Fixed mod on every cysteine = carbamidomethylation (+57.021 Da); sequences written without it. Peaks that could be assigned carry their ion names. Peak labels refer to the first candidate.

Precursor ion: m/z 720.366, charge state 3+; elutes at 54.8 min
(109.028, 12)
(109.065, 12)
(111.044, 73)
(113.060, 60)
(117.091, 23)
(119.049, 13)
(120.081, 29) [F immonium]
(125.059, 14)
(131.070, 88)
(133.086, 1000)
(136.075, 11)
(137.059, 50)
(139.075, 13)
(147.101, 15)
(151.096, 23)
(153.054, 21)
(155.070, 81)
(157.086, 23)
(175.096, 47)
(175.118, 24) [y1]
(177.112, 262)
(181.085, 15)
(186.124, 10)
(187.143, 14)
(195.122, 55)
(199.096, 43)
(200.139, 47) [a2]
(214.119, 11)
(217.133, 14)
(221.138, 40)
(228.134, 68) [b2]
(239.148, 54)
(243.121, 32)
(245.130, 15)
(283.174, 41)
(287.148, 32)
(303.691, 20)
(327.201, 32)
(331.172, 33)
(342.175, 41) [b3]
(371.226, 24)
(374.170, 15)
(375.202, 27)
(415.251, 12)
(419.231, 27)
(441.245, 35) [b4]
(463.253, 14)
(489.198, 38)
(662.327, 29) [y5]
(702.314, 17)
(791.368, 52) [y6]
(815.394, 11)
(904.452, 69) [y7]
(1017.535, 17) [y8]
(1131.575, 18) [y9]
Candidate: NLNVPFEDVNILENEMLR, probability 0.90
Mods: none; Bond coverage: 9 of 17; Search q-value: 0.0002; Measured neutral mass: 2158.076 Da; Stretches of unproven order: N1-L2, P5-V9, N14-L17

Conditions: Sample origin: Arabidopsis thaliana. Sample details: material: anthers; time: flower stage 12-15; genotype: QQS overexpression (35S:QQS-Flag); extract: anti-FLAG immunoprecipitation. Enzyme used for proteolysis: trypsin. Data were collected with HCD fragmentation on LTQ.